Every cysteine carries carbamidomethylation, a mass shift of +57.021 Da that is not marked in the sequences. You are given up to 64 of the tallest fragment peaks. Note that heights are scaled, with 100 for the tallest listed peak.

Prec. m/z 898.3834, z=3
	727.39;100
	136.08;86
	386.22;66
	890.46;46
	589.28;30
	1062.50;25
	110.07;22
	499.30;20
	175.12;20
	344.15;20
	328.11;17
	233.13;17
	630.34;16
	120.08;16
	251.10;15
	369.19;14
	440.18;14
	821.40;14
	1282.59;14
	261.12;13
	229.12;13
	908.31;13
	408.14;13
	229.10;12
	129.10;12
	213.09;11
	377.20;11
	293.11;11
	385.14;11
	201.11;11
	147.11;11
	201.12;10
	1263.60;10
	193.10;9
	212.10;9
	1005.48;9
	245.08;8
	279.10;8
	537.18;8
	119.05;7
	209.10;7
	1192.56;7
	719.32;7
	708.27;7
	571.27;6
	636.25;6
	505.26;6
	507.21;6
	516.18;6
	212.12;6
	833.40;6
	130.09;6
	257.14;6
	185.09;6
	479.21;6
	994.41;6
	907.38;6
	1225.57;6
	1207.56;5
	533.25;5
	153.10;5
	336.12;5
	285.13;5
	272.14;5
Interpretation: VEDYEPYPDDGMGYGDYPMLPNR
Confidence in the match: 99%
PTMs: none
Calculated mass: 2692.1098 Da
Mass error: +6.9 ppm
Share of listed intensity explained: 72%
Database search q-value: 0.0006
Ion assignments: imm Y (136.08), y1 (175.12), int. PD-CO (185.09), int. PM-CO (201.11), a2 (201.12), int. PN (212.10), int. PD (213.09), int. PM (229.10), b2 (229.12), int. PY-CO (233.13), int. ED (245.08), int. DY-CO (251.10), int. PY (261.12), y2-NH3 (272.14), int. DY (279.10), int. YE (293.11), int. PDD (328.11), int. YGD (336.12), b3 (344.15), y3-NH3 (369.19), int. PDDG (385.14), y3 (386.22), int. EDY (408.14), a4 (479.21), y4 (499.30), b4 (507.21), int. PDDGM (516.18), int. EDYE (537.18), y5 (630.34), b5 (636.25), y6 (727.39), y7 (890.46), y8 (1005.48), y9 (1062.50), y10-H2O (1207.56), y10 (1225.57), y11 (1282.59)

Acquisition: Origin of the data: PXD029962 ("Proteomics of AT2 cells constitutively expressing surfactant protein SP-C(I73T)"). Biological source: Mus musculus. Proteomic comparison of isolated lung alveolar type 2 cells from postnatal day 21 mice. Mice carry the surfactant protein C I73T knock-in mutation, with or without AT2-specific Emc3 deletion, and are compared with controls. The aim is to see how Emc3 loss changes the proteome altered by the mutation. The peptides result from digestion with trypsin. The fragmentation method was HCD, and the measurements were made on Q Exactive HF.